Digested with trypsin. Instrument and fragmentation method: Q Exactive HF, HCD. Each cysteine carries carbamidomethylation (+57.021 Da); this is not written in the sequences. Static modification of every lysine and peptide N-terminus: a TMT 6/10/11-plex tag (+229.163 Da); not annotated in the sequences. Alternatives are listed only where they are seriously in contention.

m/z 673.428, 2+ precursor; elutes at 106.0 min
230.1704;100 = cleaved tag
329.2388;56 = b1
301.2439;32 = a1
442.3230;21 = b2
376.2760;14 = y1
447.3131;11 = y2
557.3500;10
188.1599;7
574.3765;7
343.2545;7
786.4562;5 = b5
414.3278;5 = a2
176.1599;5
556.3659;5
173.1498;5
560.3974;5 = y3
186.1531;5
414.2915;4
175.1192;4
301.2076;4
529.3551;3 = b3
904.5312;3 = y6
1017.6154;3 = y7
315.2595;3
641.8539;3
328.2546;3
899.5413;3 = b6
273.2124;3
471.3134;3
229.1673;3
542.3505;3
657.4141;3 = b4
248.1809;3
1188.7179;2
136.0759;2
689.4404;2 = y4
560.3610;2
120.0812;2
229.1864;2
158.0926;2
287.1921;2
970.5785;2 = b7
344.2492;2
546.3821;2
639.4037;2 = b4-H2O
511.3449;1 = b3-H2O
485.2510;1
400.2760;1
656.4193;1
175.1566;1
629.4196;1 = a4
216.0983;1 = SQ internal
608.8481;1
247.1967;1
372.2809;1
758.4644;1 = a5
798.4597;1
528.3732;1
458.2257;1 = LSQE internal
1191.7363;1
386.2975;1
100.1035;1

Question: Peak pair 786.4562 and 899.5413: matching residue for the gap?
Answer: A residue mass of 113.0841, that of leucine or isoleucine (L/I), matches the observed gap of 113.0851.

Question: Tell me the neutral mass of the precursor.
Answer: Applying (m/z − 1.00728) × 2 yields 1344.841 Da.

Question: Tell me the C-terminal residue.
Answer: Lysine, K.

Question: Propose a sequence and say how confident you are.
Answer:
* VLSQEIAK, very high

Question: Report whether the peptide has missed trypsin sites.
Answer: There are none.

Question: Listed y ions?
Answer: y1, y2, y3, y4, y6 and y7.

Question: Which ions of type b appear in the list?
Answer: b1, b2, b3, b4, b5, b6 and b7.